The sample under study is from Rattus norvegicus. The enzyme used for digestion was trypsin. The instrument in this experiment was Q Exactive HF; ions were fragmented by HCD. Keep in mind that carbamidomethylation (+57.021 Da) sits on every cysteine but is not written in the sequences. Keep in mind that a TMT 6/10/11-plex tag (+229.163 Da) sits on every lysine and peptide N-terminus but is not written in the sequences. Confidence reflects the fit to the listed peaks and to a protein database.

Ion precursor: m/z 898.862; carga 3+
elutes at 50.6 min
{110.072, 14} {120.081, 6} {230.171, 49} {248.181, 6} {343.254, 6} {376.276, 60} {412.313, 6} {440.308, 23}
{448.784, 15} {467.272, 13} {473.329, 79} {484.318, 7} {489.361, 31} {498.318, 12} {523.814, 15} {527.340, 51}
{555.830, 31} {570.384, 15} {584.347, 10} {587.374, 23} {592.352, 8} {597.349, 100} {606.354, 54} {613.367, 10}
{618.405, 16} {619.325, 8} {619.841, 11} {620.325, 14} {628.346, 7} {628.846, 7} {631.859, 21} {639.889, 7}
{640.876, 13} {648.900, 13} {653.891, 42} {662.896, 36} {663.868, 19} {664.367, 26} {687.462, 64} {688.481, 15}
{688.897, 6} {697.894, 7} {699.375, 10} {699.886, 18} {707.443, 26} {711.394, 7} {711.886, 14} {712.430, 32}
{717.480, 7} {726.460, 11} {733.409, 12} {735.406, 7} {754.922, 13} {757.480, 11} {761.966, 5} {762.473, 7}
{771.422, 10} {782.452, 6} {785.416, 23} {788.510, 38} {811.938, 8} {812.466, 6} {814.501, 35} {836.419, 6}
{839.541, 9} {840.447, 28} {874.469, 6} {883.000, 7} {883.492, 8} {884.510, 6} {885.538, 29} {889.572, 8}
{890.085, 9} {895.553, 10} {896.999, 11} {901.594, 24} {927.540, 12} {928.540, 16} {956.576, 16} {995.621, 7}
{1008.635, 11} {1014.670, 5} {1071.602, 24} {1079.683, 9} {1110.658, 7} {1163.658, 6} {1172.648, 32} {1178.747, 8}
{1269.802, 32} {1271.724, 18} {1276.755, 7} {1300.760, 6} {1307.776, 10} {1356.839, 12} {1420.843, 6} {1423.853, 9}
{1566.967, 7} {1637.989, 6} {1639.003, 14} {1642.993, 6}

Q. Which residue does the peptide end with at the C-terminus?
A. Lysine, K.

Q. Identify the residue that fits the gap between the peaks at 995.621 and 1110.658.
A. Measured gap 115.037 versus residue mass 115.027: a match to aspartate (D).

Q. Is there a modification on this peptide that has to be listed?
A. Yes, list deamidation on N14.

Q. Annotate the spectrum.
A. y1 +K (376.276), y2 +P (473.329), y3 +N (587.374), y5 +GL (757.480), y6 +G (814.501), y7 +A (885.538), y8 +A (956.576), y9 +N(+0.98) (1071.602), y10 +T (1172.648), y11 +V (1271.724), b3 +VFH (613.367), b5 +LL (839.541), b6^2 +G (448.784), b7 +V (995.621), b7^2 (498.318), b8 +D (1110.658), b8^2 (555.830), b9^2 +T (606.354), b10^2 +L (662.896), b11 +V (1423.853), b11^2 (712.430), b12^2 +V (761.966), b9-H2O^2 (597.349), b10-H2O^2 (653.891), immonium H (110.072), immonium F (120.081), whole tag (230.171), b12^2 isotope (762.473)

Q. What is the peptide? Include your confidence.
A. VFHLLGVDTLVVTN(+0.98)AAGGLNPK, 0.99

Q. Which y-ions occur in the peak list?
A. y1, y2, y3, y5, y6, y7, y8, y9, y10 and y11.

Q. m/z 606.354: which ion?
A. Ion b9^2 is the peak at m/z 606.354: the first 9 residues (VFHLLGVDT), charge 2+.